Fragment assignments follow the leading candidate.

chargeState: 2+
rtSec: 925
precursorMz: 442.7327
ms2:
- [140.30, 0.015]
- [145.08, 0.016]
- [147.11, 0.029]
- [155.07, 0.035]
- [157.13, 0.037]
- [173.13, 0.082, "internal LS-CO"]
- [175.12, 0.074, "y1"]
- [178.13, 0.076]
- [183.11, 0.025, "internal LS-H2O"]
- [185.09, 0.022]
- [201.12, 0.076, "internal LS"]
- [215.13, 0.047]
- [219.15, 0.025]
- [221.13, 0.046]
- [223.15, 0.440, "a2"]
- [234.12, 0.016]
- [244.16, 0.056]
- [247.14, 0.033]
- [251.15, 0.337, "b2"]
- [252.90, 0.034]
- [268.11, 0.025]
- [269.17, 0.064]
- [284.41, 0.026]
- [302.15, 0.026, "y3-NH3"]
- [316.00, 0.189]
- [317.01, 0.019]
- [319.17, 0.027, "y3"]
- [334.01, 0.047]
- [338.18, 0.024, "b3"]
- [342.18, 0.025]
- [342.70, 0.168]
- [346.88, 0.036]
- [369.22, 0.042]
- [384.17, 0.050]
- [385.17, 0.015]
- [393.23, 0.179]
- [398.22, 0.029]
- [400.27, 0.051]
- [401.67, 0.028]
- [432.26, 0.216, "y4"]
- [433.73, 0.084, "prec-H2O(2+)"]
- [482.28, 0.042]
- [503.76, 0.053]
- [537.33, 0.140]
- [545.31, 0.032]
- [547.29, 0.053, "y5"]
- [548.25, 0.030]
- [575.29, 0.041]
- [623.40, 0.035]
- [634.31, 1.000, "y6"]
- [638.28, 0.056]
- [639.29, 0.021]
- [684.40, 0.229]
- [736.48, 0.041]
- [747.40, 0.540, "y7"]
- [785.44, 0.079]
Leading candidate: HLSDLSGR - near certain, 99%
Modified residues: none; Bonds covered: 6 of 7

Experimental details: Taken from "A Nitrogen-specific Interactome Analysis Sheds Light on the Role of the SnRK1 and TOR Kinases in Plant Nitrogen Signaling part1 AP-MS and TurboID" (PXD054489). The sample is from Arabidopsis thaliana. AP-MS: IgG magnetic bead purification of GSrhino baits, on-bead Trypsin/Lys-C digest. PL-MS: TurboID biotinylation, streptavidin enrichment under denaturing conditions, on-bead digest plus acid elution. Nano-LC on 50 cm µPAC C18 column, Q Exactive DDA top5, positive mode. Digestion: trypsin. Instrument = Q Exactive.